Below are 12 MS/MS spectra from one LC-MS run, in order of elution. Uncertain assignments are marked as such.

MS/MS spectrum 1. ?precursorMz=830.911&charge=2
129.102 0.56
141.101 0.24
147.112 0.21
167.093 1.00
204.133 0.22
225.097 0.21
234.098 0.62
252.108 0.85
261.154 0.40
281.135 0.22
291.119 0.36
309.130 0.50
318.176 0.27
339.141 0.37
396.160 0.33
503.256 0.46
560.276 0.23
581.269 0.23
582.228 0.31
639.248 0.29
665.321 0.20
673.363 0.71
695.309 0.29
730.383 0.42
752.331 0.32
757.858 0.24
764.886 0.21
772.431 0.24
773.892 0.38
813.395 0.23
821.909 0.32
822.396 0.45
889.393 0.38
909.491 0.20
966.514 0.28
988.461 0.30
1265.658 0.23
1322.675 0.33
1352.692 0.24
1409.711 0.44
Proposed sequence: GGHSGGEIH(cam)VGLGNANK
Confidence: 60%
Could also be: GGHSGGE(cam)IHVGLGNANK, 10%
The peaks do not settle the modification site.
Identified fragments for the first candidate: 252.108 b3 | 673.363 y7 | 234.098 b3-18 | 129.102 y1-18 | 503.256 y5 | 822.396 prec-17^2+ | 1409.711 y14 | 261.154 y2 | 889.393 b9 | 773.892 y15^2+ | 339.141 b4 | 1322.675 y13 | 396.160 b5 | 821.909 prec-18^2+ | 582.228 b7 | 988.461 b10 | 695.309 b8 | 966.514 y9 | 772.431 y8 | 757.858 b16^2+ | 1265.658 y12 | 147.112 y1 | 764.886 y15-18^2+ | 225.097 internal HS | 665.321 b14^2+

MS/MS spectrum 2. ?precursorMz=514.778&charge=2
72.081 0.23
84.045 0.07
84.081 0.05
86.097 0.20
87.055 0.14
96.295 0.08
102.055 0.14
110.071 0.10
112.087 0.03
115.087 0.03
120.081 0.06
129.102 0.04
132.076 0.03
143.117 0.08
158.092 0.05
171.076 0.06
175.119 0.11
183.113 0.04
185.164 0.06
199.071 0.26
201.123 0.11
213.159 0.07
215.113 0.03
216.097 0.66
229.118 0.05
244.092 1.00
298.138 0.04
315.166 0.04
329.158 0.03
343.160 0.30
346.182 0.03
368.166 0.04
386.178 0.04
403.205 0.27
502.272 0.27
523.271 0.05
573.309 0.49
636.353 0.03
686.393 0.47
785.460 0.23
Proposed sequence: (cam)-GEVLAVGNGR
Confidence: 70%
Identified fragments: 244.092 b2 | 216.097 a2 | 573.309 y6 | 686.393 y7 | 343.160 b3 | 403.205 y4 | 502.272 y5 | 785.460 y8 | 72.081 imm. V | 86.097 imm. L/I | 102.055 imm. E | 87.055 a1 | 175.119 y1 | 201.123 internal EV-28 | 213.159 internal VL | 84.045 imm. E-18 | 185.164 internal VL-28 | 158.092 y1-17 | 229.118 internal EV | 386.178 y4-17 | 315.166 a3 | 346.182 y3 | 329.158 y3-17 | 215.113 y2-17 | 112.087 imm. R-17

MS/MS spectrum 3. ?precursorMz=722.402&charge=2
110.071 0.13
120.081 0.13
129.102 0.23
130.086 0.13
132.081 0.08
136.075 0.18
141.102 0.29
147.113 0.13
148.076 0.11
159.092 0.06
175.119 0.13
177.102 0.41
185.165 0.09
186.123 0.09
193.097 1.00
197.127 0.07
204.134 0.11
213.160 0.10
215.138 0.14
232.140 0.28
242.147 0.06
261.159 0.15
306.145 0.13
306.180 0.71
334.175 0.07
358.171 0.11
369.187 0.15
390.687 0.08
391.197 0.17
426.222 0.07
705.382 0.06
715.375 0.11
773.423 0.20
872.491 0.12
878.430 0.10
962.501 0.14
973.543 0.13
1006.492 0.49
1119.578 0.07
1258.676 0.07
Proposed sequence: KGD(cam)LTVGAVLSGNR
Confidence: 20%
Could also be: K(cam)GDLTVGAVLSGNR, 10%; (cam)-KGDLTVGAVLSGNR, 10%
The peaks do not settle the modification site.
Identified fragments for the first candidate: 773.423 y8 | 973.543 y10 | 175.119 y1 | 872.491 y9 | 358.171 b3 | 186.123 b2 | 1258.676 y12

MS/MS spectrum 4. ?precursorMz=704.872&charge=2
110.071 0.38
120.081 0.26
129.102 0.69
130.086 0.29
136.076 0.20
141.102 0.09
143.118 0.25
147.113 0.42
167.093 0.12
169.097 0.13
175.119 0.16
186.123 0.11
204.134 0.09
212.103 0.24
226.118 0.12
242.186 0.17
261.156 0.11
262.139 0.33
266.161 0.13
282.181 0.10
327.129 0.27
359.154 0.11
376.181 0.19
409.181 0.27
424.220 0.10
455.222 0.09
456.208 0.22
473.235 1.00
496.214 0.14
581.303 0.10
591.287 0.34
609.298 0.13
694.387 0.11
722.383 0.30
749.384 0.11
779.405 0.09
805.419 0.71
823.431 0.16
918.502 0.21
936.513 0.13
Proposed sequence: (cam)-HVDSLITIPNDK
Confidence: 70%
Identified fragments: 473.235 y4 | 805.419 b7-18 | 129.102 y1-18 | 147.113 y1 | 110.071 imm. H | 591.287 b5-18 | 262.139 y2 | 722.383 b6 | 130.086 y1-17 | 327.129 internal PND | 409.181 b3 | 212.103 internal PN | 456.208 y4-17 | 918.502 b8-18 | 376.181 y3 | 823.431 b7 | 496.214 b4 | 266.161 a2 | 609.298 b5 | 936.513 b8 | 167.093 a1 | 694.387 a6 | 359.154 y3-17 | 581.303 a5 | 455.222 y4-18

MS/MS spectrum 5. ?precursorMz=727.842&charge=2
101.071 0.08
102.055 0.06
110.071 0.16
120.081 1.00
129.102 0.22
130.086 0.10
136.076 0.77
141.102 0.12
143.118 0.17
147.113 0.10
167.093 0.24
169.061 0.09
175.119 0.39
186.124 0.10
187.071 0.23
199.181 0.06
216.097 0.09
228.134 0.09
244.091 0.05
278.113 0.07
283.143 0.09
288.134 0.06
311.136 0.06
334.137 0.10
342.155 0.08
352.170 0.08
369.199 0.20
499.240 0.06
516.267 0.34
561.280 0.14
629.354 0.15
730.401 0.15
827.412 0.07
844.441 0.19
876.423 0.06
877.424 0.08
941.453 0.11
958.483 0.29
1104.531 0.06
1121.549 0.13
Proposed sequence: EGFYNNTIFH(cam)R
Confidence: 90%
Calculated monoisotopic mass: 1453.6739 Da; Organism: Escherichia coli
Identified fragments: 120.081 imm. F | 136.076 imm. Y | 175.119 y1 | 516.267 y3 | 958.483 y7 | 187.071 b2 | 369.199 y2 | 844.441 y6 | 110.071 imm. H | 730.401 y5 | 629.354 y4 | 561.280 y8^2+ | 1121.549 y8 | 941.453 y7-17 | 334.137 b3 | 169.061 b2-18 | 283.143 internal FY-28 | 216.097 internal NT | 352.170 y2-17 | 342.155 internal FH(cam) | 278.113 internal YN | 827.412 y6-17 | 499.240 y3-17 | 311.136 internal FY | 102.055 a1

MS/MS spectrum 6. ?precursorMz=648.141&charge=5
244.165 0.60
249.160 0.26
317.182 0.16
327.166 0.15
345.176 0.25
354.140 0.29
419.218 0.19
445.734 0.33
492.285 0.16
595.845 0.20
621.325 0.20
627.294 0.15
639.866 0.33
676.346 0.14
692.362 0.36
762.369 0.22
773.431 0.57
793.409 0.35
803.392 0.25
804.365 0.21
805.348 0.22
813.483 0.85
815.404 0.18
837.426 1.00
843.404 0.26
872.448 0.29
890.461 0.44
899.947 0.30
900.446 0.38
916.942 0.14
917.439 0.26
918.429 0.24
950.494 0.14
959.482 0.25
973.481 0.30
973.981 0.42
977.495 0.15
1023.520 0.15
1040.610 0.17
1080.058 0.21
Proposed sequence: VLLYTDGRPDKPYHGQIGFVSPTAEFTPK isolated at M+3
Confidence: 90%
Calculated monoisotopic mass: 3232.6557 Da; Organism: Escherichia coli
Identified fragments: 244.165 y2 | 890.461 y8 | 692.362 y6 | 793.409 y7 | 445.734 y8^2+ | 872.448 y8-18 | 959.482 y9-18 | 621.325 y5 | 492.285 y4 | 977.495 y9

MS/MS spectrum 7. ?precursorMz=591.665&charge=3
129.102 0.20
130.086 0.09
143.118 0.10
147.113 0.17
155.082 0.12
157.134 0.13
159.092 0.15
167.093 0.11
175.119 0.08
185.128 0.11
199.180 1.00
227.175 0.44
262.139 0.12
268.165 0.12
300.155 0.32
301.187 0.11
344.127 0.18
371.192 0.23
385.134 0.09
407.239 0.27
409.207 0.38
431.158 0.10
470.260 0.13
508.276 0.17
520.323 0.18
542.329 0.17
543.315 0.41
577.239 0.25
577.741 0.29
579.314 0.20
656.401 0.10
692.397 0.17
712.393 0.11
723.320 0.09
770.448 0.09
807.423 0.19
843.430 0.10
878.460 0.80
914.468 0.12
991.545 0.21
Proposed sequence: (cam)-LVHIPEEELLPGLEK
Confidence: 25%
Could also be: LVH(cam)IPEEELLPGLEK, 10%
The peaks do not settle the modification site.
Identified fragments for the first candidate: 543.315 y5 | 407.239 b3 | 129.102 y1-18 | 520.323 b4 | 147.113 y1 | 143.118 a1 | 656.401 y6 | 130.086 y1-17

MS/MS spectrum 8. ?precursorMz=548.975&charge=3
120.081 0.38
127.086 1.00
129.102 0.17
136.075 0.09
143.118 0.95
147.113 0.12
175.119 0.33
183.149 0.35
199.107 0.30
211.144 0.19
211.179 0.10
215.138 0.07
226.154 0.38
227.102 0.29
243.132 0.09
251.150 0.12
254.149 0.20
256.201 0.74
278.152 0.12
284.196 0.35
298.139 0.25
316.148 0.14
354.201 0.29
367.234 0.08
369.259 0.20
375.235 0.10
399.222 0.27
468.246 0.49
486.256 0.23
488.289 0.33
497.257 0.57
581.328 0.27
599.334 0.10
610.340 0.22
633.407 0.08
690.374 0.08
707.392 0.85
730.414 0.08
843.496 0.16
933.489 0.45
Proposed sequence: (cam)-LIDSIIPEPLGGAHR
Confidence: 75%
Identified fragments: 143.118 a1 | 707.392 y7 | 256.201 a2 | 497.257 y5 | 468.246 b4-18 | 933.489 y9 | 183.149 internal IP-28 | 284.196 b2 | 175.119 y1 | 199.107 internal PE-28 | 227.102 internal PE | 354.201 y7^2+ | 581.328 b5-18 | 399.222 b3 | 298.139 internal IDS-18 | 486.256 b4 | 610.340 y6 | 211.144 internal IP | 316.148 internal IDS | 599.334 b5

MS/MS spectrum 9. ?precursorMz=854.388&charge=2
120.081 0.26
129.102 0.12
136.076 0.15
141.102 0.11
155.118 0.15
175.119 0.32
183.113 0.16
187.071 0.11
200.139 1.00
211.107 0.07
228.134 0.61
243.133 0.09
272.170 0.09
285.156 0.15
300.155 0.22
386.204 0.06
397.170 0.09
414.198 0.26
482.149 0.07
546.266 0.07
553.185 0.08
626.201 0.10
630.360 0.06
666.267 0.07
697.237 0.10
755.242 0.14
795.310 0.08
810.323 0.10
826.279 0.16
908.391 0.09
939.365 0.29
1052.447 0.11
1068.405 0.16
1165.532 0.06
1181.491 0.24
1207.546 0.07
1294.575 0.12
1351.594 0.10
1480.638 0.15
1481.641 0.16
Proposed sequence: NIGEILELAGC(gsh)DR
Confidence: 85%
Calculated monoisotopic mass: 1706.7604 Da; Organism: Escherichia coli
Identified fragments: 200.139 a2 | 228.134 b2 | 175.119 y1 | 939.365 y6 | 414.198 b4 | 1181.491 y8 | 300.155 internal IGE | 1068.405 y7 | 826.279 y5 | 1481.641 y11 M+1 | 1480.638 y11 | 285.156 b3 | 755.242 y4 | 1294.575 y9 | 187.071 internal GE | 243.133 internal EI | 397.170 b4-17 | 211.107 b2-17 | 386.204 a4

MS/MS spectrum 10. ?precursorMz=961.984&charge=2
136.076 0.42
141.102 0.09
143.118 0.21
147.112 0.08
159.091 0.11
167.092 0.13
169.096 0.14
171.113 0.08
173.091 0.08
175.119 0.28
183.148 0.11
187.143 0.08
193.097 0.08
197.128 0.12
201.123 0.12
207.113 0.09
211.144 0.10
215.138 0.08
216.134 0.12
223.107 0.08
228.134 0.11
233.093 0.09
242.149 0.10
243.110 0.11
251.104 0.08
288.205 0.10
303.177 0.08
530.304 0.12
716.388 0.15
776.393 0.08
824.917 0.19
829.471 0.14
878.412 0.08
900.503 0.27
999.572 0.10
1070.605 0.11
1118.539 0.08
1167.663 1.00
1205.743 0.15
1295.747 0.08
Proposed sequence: YSFDNQPAVALWNLQR isolated at M+1
Confidence: 99%
Calculated monoisotopic mass: 1920.9482 Da; Organism: Escherichia coli
Identified fragments: 1167.663 y10 | 136.076 imm. Y | 175.119 y1 | 900.503 y7 | 143.118 internal AV-28 | 716.388 y5 | 169.096 internal PA | 829.471 y6 | 530.304 y4 | 159.091 imm. W | 1070.605 y9 | 243.110 internal NQ | 228.134 internal NL | 999.572 y8 | 242.149 internal LQ | 141.102 internal PA-28 | 233.093 b2-18 | 303.177 y2 | 171.113 internal AV | 251.104 b2 | 223.107 a2

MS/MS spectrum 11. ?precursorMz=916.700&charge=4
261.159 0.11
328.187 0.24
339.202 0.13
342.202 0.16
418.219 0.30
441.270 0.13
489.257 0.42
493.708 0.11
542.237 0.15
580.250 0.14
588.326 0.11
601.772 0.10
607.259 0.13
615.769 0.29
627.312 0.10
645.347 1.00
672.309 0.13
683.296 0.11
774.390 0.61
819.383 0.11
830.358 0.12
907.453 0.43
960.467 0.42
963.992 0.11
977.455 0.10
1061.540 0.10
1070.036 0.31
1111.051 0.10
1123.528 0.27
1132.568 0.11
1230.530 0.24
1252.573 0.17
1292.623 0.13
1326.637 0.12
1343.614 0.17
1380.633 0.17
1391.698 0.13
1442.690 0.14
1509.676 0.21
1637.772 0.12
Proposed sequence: FPHDWFSQNALVLLDLEKEQEYWEGVAGWR isolated at M+1
Confidence: 99%
Calculated monoisotopic mass: 3661.7630 Da; Organism: Escherichia coli
Identified fragments: 645.347 y6 | 774.390 y7 | 489.257 y4 | 960.467 y8 | 418.219 y3 | 615.769 b10^2+ | 1123.528 y9 | 1230.530 b10 | 1509.676 y12 | 1343.614 b11 | 1380.633 y11 | 1252.573 y10 | 342.202 internal LLD | 580.250 b9^2+ | 1442.690 b12 | 441.270 internal VLLD | 607.259 b10-17^2+ | 672.309 b11^2+ | 830.358 b6 | 1637.772 y13 | 588.326 y5 | 683.296 b5 | 819.383 y13^2+ | 1111.051 y18^2+

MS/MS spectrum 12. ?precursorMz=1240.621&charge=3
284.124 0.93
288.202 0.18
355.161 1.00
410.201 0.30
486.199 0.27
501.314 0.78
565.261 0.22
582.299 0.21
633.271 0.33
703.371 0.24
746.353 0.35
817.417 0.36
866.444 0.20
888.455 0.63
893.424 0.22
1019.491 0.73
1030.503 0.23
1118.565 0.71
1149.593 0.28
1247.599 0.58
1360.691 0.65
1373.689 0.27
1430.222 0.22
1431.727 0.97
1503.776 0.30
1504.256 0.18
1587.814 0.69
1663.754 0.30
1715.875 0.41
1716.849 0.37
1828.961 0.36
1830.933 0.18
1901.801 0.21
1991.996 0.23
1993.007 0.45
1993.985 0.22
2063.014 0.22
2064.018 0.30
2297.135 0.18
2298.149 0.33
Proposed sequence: LNPGEAMFLFAETPHAYLQ(deam)GVALEVMANSDNVLR isolated at M+1
Confidence: 85%
Could also be: LNPGEAMFLFAETPHAYLQGVALEVMANSDNVLR isolated at M+2, 5%
Either deamidation, or the instrument picked a heavier isotope.
Calculated monoisotopic mass: 3717.8171 Da; Organism: Escherichia coli
Identified fragments for the first candidate: 355.161 internal PGEA | 1431.727 y13 | 284.124 internal PGE | 501.314 y4 | 1019.491 y9 | 1118.565 y10 | 1587.814 y15 | 1360.691 y12 | 888.455 y8 | 1247.599 y11 | 1993.007 y18 | 1716.849 y16 | 817.417 y7 | 633.271 internal PGEAMF | 2298.149 y21 | 1503.776 y27^2+ | 2064.018 y19 | 1149.593 y21^2+ | 486.199 internal PGEAM | 1373.689 y25^2+ | 703.371 y6 | 1430.222 y26^2+ | 565.261 b6-17 | 582.299 b6 | 288.202 y2

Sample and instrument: Biological source: Escherichia coli. The digestion used trypsin. Data were collected with HCD fragmentation on Q Exactive.